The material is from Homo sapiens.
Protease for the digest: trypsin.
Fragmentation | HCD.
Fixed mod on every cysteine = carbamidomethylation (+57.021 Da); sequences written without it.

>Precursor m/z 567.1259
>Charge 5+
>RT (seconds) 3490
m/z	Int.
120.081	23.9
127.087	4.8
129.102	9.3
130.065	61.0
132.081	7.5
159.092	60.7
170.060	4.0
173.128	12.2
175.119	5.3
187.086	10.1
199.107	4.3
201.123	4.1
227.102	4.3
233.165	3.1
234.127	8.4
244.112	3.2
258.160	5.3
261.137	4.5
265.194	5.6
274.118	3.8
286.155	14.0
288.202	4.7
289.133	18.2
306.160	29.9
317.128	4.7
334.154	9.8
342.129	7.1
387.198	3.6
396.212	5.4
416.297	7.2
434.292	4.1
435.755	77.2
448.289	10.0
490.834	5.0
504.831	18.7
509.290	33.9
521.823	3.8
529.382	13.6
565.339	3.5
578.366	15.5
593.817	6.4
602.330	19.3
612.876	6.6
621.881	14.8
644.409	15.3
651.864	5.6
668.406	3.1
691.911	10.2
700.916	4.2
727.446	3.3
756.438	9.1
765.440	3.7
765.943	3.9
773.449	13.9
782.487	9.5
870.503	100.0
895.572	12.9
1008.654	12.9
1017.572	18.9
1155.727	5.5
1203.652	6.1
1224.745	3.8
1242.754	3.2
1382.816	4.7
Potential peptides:
1) VKGRVIEILFSWTVWFPEDIKIR 0.99
Mods: none
Theoretical neutral mass: 2830.5898 Da
Error: +1.2 ppm
Cleavages seen: 15 of 22
Protein: ADP-ribosylation factor-binding protein GGA2 (GGA2, Q9UJY4)
Species: Homo sapiens
Measured neutral mass: 2830.593 Da
Assigned peaks:
- 870.503: y7
- 435.755: y7(2+)
- 159.092: imm(W)
- 509.290: y8(2+)
- 306.160: int(WF-CO)
- 120.081: imm(F)
- 602.330: y9(2+)
- 1017.572: y8
- 504.831: b9(2+)
- 578.366: b10(2+)
- 644.409: y5
- 621.881: b11(2+)
- 286.155: int(VW)
- 773.449: y6
- 529.382: y4
- 895.572: b8
- 1008.654: b9
- 173.128: int(TV-CO)
- 448.289: b8(2+)
- 334.154: int(WF)
- 782.487: b7
- 416.297: y3
- 342.129: int(PED)
- 612.876: b11-H2O(2+)
- 593.817: y9-NH3(2+)
- 1203.652: y9
- 265.194: y4(2+)
- 651.864: y10(2+)
- 1155.727: b10
- 258.160: int(VW-CO)
- 175.119: y1
- 288.202: y2
- 227.102: int(PE)
- 199.107: int(PE-CO)
- 201.123: int(TV)
- 765.943: b13(2+)+i
- 1224.745: b11-H2O
- 274.118: int(SW)
- 765.440: b13(2+)
- 1242.754: b11